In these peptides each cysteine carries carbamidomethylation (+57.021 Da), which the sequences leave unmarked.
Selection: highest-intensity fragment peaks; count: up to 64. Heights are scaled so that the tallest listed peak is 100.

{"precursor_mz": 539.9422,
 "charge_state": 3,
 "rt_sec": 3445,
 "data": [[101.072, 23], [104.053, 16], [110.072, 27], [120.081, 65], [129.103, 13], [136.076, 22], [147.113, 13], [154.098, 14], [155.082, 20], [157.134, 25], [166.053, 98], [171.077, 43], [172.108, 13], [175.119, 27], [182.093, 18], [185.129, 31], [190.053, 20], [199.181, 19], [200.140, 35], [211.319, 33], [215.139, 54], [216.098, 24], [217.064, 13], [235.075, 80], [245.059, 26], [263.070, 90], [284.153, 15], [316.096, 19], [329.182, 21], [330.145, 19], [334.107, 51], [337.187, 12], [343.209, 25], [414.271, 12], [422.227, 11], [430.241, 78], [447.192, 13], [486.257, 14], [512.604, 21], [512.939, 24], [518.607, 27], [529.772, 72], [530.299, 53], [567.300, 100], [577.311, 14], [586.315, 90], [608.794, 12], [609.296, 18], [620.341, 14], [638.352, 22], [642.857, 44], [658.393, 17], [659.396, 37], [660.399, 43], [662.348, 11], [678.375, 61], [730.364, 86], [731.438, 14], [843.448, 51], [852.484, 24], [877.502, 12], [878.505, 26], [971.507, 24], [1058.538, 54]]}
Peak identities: y5 567.30 | b2 263.07 | y10^2 586.32 | y6 730.36 | a2 235.08 | y4 430.24 | y9^2 529.77 | y12^2 678.38 | y9 1058.54 | y7 843.45 | b3 334.11 | y11^2 642.86 | int AL 185.13 | parent-CH4SO^3 518.61 | y1 175.12 | immonium H 110.07 | b2-H2O 245.06 | y3 343.21 | int AL-CO 157.13 | int SQ 216.10 | y8 971.51 | immonium Q 101.07 | immonium Y 136.08 | int LSQ 329.18 | b3-H2O 316.10 | immonium M 104.05 | y5^2 284.15 | y10-H2O^2 577.31 | y8^2 486.26 | y3^2 172.11 | b4 447.19 | y7^2 422.23
Candidate: N[+0.9840]M[+15.9949]ALLSQLYHSPAR
Conf.: 99%
Modified residues: deamidation on N1 and oxidation on M2
Calculated monoisotopic mass: 1616.7981 Da
Cleavages seen: 11 of 13
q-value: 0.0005
From protein: ELAV-like protein 1 (Elavl1, P70372)
Protein positions: 192-205
Taxon: Mus musculus
Precursor neutral mass: 1616.805 Da
Stretches of unproven order: N1-M2, P12-A13

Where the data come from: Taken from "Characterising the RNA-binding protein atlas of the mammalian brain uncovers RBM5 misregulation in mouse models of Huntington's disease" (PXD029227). The sample material stems from Mus musculus. Sample details: material: brain hemisphere dissociated cells; genotype: wild type (R6/2 littermate); treatment: UV cross-linked (254 nm); extract: oligo(dT) pull-down of RNA-bound peptides; method: Q Exactive HF, C18 nanoLC, DDA. Protein cleavage by trypsin. The fragmentation method was HCD.